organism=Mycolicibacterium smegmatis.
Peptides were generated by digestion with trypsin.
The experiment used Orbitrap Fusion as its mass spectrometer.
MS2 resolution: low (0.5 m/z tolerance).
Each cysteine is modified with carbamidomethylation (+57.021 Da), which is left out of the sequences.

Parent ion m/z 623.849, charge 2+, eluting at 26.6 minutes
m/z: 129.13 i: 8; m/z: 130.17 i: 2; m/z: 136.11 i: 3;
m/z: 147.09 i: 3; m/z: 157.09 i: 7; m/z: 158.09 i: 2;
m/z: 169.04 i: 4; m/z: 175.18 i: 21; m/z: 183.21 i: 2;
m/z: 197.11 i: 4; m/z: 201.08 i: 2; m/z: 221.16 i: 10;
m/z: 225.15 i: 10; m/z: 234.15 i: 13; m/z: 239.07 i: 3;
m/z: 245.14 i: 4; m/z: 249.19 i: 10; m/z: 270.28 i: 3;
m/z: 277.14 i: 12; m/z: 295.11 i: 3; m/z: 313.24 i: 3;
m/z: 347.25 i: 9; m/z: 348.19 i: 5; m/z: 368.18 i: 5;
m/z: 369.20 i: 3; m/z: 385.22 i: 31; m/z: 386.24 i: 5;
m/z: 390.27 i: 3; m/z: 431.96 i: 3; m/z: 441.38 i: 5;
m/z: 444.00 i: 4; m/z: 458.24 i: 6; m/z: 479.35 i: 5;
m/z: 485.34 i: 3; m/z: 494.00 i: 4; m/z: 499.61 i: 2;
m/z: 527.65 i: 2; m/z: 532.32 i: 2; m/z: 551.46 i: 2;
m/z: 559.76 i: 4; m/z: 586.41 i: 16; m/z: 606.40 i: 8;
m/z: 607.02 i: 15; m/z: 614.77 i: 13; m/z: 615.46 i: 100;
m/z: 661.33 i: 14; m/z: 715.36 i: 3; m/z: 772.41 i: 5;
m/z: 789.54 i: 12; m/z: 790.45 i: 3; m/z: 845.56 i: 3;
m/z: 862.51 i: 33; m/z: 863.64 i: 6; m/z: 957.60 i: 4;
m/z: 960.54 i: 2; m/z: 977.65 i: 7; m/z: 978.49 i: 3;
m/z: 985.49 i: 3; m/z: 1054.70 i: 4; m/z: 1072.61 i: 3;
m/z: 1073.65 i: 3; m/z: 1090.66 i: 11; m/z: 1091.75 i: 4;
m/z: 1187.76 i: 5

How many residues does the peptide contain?
10 residues in total.

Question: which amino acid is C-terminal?
The residue is arginine (R).

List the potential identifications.
RLDFEKPVSR (confident)

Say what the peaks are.
175.18 y1, 458.24 y4, 586.41 y5, 715.36 y6, 862.51 y7, 431.96 y7++, 977.65 y8, 1090.66 y9, 270.28 b2, 385.22 b3, 532.32 b4, 661.33 b5, 789.54 b6, 985.49 b8, 157.09 y1-H2O, 245.14 y2-NH3, 441.38 y4-NH3, 845.56 y7-NH3, 960.54 y8-NH3, 368.18 b3-NH3, 772.41 b6-NH3, 1054.70 b9-H2O, 129.13 a1, 957.60 a8, 614.77 precursor-H2O++, 386.24 b3 13C, 790.45 b6 13C, 863.64 y7 13C, 978.49 y8 13C, 1091.75 y9 13C

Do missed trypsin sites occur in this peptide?
Uncut after R1; total 1.